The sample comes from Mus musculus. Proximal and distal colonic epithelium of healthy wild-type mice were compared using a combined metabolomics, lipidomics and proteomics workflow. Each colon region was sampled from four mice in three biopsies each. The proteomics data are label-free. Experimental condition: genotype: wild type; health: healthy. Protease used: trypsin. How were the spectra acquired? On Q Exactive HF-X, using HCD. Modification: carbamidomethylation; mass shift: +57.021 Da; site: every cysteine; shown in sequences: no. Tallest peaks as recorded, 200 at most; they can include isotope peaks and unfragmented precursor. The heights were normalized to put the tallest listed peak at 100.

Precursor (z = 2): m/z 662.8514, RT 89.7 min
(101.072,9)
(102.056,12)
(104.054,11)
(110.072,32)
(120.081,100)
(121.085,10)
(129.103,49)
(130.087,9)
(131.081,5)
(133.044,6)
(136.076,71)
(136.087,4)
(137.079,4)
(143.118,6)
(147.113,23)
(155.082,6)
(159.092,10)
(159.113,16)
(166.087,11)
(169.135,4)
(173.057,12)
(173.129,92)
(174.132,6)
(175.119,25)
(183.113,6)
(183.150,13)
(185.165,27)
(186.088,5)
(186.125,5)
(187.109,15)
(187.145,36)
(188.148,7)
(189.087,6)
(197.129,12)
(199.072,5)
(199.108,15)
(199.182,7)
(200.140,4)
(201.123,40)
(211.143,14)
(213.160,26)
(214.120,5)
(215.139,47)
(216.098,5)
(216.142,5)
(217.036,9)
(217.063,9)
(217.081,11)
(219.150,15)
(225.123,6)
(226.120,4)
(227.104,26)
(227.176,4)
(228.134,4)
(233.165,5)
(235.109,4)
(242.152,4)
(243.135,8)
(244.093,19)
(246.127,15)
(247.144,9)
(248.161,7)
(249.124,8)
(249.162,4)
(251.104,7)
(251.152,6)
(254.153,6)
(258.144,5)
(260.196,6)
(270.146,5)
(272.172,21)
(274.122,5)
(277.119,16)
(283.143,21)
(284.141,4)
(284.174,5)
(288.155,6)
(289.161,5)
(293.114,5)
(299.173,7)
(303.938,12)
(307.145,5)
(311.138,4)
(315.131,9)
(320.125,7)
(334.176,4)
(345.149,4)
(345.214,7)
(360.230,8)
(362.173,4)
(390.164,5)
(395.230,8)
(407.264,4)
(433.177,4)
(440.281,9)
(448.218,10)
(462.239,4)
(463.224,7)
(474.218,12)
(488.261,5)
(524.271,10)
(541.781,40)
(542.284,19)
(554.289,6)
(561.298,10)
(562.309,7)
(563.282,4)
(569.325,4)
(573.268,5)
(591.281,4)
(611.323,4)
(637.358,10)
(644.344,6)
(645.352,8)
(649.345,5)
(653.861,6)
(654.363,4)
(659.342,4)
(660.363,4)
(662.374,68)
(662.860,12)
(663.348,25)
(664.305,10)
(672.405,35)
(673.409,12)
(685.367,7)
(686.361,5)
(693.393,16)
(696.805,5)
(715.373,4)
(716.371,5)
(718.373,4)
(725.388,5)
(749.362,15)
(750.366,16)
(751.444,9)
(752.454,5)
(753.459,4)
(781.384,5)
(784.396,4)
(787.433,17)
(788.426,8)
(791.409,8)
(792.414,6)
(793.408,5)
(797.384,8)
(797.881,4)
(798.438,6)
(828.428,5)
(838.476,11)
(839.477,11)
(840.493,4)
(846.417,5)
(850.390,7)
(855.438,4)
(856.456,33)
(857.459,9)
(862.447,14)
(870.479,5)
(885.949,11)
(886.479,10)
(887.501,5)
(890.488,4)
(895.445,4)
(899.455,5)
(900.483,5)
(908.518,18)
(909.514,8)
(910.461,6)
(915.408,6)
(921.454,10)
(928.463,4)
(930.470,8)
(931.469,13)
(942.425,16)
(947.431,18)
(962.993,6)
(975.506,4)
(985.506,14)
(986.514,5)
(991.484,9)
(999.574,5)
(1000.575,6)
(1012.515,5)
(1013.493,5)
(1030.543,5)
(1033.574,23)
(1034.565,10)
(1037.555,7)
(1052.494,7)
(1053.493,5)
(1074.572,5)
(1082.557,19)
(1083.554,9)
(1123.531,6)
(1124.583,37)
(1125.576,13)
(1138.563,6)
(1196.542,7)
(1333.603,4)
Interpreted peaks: 102.056 Imm-E, 120.081 Imm-F, 121.085 Imm-F isotope, 129.103 y1-H2O, 130.087 y1-NH3, 147.113 y1, 173.129 a2, 174.132 a2 isotope, 183.113 b2-H2O, 201.123 b2, 248.161 y2, 270.146 b3-H2O, 288.155 b3, 395.230 y3, 474.218 b5, 524.271 y4, 554.289 y10-NH3 2+, 637.358 y5, 890.488 y8-H2O, 908.518 y8, 909.514 y8 isotope, 930.470 b9, 1037.555 y9, 1124.583 y10
ID: SLSEGTLLEFTK
Confidence in the match: 0.99
Modified residues: none
Molecular formula: C59H97N13O21
Intensity explained: 22%
Backbone bonds with an ion: 9 of 11
From protein: Solute carrier family 12 member 8 (Slc12a8, Q8VI23)
Protein positions: 448-459
Protein's organism: Mus musculus
Neutral mass: 1323.688 Da
Stretches of unproven order: S1-L2, T6-L7